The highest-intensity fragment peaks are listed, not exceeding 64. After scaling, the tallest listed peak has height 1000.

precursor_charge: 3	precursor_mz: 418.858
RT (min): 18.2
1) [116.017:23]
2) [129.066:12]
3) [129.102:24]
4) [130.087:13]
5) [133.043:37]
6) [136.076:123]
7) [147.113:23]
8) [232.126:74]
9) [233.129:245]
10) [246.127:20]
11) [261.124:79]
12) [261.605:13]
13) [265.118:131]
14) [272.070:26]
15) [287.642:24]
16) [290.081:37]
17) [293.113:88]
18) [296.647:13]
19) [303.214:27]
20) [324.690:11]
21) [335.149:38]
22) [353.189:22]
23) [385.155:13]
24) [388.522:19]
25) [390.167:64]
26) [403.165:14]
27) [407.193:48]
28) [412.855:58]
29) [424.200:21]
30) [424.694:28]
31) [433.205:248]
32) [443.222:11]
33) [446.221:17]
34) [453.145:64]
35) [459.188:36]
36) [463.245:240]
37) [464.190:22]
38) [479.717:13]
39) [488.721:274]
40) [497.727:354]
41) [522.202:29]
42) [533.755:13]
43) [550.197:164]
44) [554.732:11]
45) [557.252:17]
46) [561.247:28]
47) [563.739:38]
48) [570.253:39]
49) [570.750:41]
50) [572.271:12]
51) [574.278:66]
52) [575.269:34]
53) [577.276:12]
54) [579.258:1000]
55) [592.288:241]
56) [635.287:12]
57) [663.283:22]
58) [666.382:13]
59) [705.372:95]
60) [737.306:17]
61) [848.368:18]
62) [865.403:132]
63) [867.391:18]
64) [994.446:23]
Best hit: PYEC[Carbamidomethyl]LEC[Carbamidomethyl]RK, 0.99
PTMs: carbamidomethylation on C4 and carbamidomethylation on C7; Chemical formula: C52H83N15O17S2; Backbone bonds with an ion: 8 of 8
Interpreted peaks: 129.102 y1-H2O, 130.087 y1-NH3, 133.043 Imm-C(cam), 136.076 Imm-Y, 147.113 y1, 232.126 y3²⁺, 233.129 a2, 261.124 b2, 265.118 internal YE-CO, 272.070 internal EC[Carbamidomethyl]-H2O, 287.642 y4-H2O²⁺, 290.081 internal EC[Carbamidomethyl], 293.113 internal YE, 296.647 y4²⁺, 303.214 y2, 353.189 y5²⁺, 385.155 internal EC[Carbamidomethyl]L-H2O, 390.167 b3, 403.165 internal EC[Carbamidomethyl]L, 412.855 parent-H2O³⁺, 424.200 y6-H2O²⁺, 424.694 y6-NH3²⁺, 433.205 y6²⁺, 446.221 y3-NH3, 453.145 internal YEC[Carbamidomethyl], 463.245 y3, 488.721 y7-H2O²⁺, 497.727 y7²⁺, 522.202 a4, 550.197 b4, 554.732 b8²⁺, 570.253 y8-H2O²⁺, 570.750 y8-NH3²⁺, 574.278 y4-H2O, 579.258 y8²⁺, 592.288 y4, 635.287 a5, 663.283 b5, 705.372 y5, 865.403 y6, 994.446 y7

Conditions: Experimental condition: run type: standard. Note that fragmentation was by HCD. Sample: chemically synthesised peptides.